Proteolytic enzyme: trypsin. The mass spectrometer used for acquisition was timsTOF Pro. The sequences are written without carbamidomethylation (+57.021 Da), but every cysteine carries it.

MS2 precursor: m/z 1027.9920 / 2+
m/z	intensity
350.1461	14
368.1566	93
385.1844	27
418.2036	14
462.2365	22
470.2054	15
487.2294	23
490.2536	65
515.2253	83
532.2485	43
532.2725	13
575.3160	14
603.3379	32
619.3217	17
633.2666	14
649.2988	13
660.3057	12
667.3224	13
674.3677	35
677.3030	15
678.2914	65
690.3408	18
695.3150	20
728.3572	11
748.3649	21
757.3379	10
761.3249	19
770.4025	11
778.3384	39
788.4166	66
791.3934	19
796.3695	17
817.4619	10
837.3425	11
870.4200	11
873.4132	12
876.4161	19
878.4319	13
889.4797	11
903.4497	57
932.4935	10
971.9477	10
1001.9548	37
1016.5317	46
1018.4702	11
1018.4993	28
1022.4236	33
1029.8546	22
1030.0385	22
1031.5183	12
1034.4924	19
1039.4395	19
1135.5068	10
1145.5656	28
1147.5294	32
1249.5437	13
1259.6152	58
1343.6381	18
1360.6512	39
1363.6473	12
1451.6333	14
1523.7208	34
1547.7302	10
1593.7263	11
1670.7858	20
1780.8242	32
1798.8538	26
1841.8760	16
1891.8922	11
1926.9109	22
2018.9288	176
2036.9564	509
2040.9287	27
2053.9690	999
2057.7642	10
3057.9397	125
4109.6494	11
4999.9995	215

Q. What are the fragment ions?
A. 490.2536: y_4; 603.3379: y_5 +I; 674.3677: y_6 +A; 788.4166: y_7 +N; 903.4497: y_8 +D; 1016.5317: y_9 +L; 1145.5656: y_10 +E; 1259.6152: y_11 +N; 1360.6512: y_12 +T; 1523.7208: y_13 +Y; 1670.7858: y_14 +F; 1798.8538: y_15 +Q; 1926.9109: y_16 +Q; 385.1844: b_3 +QQQ; 532.2485: b_4 +F; 695.3150: b_5 +Y; 796.3695: b_6 +T; 1039.4395: b_8 +NE; 770.4025: y_7-H2O; 1343.6381: y_12-NH3; 1780.8242: y_15-H2O; 368.1566: b_3-NH3; 515.2253: b_4-NH3; 677.3030: b_5-H2O; 678.2914: b_5-NH3; 778.3384: b_6-H2O; 1022.4236: b_8-NH3; 1135.5068: b_9-NH3; 1249.5437: b_10-H2O; 1547.7302: b_13-H2O; 667.3224: a_5

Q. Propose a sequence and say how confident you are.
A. QQQFYTNELDNAIDDIK (confidence 99%)

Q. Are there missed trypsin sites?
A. Missed cleavages: none.

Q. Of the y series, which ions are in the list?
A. y4, y5, y6, y7, y8, y9, y10, y11, y12, y13, y14, y15 and y16.